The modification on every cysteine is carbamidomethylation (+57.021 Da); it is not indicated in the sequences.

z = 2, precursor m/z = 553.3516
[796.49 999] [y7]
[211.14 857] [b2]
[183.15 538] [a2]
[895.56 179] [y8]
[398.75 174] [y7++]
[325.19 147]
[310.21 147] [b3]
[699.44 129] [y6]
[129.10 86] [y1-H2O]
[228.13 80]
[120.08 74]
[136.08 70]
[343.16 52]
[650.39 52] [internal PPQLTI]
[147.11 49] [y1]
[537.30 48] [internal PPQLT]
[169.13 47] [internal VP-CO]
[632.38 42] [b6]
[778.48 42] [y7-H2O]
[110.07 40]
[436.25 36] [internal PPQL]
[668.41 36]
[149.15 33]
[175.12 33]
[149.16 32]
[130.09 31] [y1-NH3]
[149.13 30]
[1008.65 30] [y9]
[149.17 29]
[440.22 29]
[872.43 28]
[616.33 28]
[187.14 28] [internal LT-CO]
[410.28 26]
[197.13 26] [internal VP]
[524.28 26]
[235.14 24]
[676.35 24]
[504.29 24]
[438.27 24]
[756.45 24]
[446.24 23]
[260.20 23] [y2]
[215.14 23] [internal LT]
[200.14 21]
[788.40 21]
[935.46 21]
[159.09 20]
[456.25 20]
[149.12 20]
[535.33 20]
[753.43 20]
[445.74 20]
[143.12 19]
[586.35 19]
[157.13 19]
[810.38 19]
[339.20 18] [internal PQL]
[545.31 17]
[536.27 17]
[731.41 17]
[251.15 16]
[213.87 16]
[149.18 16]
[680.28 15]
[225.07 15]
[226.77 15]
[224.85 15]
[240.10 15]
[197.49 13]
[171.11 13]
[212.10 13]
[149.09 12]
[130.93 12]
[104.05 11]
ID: PLVPPQLTIK (0.99)
PTMs: none
Chemical formula: C53H92N12O13
Precursor mass error: -1.8 ppm
Intensity explained: 71%
Bonds covered: 7 of 9
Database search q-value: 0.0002
Protein match: NADH-ubiquinone oxidoreductase 75 kDa subunit, mitochondrial (NDUFS1, P28331)
Location: 683-692
Protein's organism: Homo sapiens
Neutral mass: 1104.689 Da
Order not shown by the fragments: P5-Q6, L7-T8

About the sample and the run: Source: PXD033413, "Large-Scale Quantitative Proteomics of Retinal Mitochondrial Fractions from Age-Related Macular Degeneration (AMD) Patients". Organism(s): Homo sapiens. Sample details: material: retinal pigment epithelium, organelle-enriched fraction; clinical group: no AMD (Minnesota Grading System stage 1). Proteins were subjected to digestion with trypsin. Recorded on Orbitrap Fusion Lumos.